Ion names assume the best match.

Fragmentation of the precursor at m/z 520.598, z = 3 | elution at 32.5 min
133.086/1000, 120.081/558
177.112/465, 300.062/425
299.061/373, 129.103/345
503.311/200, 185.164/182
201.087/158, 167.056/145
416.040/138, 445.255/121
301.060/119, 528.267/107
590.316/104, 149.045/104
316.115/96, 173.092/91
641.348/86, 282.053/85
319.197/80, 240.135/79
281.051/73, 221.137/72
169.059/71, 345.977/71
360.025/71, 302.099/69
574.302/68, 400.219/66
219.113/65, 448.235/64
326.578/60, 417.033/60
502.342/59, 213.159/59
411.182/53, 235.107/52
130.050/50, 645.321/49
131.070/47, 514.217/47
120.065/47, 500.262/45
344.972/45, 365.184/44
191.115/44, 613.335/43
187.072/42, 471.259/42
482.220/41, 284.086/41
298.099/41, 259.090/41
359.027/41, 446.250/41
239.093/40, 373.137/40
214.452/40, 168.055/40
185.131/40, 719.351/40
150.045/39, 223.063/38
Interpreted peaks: 120.07 (y_1) | 319.20 (y_3) | 448.24 (y_4) | 590.32 (y_6) | 719.35 (y_7) | 213.16 (b_2) | 528.27 (b_5) | 641.35 (b_6) | 173.09 (y_2-H2O) | 185.16 (a_2)
Proposed sequence: LVEGEIAEEAAEKAT (90%)
Mods: none
Calculated mass: 1558.7726 Da
Cleavages seen: 8 of 14
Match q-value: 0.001
Protein match: Caveolae-associated protein 2 (CAVIN2, O95810)

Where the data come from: The sample comes from Homo sapiens. Sample details: material: blood serum; clinical group: healthy; extract: endogenous peptides (below 10 kDa ultrafiltrate, C18 desalted). The analysis was done without digesting the sample with a protease. Analysis was carried out on Q Exactive HF.